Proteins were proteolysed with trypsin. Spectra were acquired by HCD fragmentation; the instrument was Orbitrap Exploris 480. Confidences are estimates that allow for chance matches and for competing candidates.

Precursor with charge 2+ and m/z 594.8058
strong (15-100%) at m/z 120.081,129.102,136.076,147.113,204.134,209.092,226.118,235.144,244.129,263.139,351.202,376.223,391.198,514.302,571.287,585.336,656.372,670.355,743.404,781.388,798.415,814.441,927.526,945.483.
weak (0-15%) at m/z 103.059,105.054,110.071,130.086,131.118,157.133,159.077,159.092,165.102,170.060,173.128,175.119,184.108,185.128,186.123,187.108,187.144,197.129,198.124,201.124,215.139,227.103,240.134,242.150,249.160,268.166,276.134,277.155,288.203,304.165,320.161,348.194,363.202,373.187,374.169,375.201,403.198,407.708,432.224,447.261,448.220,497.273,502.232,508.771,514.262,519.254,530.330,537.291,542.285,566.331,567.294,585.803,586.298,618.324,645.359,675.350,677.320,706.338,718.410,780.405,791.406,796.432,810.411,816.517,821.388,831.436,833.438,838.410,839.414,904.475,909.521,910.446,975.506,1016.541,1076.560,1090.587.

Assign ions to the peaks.
immonium F = 120.081, y1-H2O = 129.102, y1-NH3 = 130.086, immonium Y = 136.076, y1 = 147.113, y2-H2O = 186.123, y2-NH3 = 187.108, y2 = 204.134, b2-H2O = 226.118, b2-NH3 = 227.103, b2 = 244.129, internal VGY = 320.161, y3 = 351.202, a3 = 363.202, b3-H2O = 373.187, b3-NH3 = 374.169, internal FQV = 375.201, b3 = 391.198, internal FQVG = 432.224, internal QVGY = 448.220, b4-NH3 = 502.232, y4 = 514.262, b4 = 519.254, y9²⁺ = 537.291, y5 = 571.287, precursor-H2O²⁺ = 585.803, precursor-NH3²⁺ = 586.298, b5 = 618.324, y6 = 670.355, b6 = 675.350, y7-NH3 = 781.388, y7 = 798.415, a7 = 810.411, b7-NH3 = 821.388, b7 = 838.410, b7 isotope = 839.414, y8 = 945.483

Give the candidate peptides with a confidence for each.
DKFQVGYFGK [99%]
Further peaks fit a co-eluting peptide: VYLASAAPEIR (2+), giving y1 = 175.119, b2 = 263.139, y2 = 288.203, b3 = 376.223, b4 = 447.261, y4 = 514.302, y5 = 585.336, y6 = 656.372, y7 = 743.404, y8 = 814.441, y9 = 927.526, y10 = 1090.587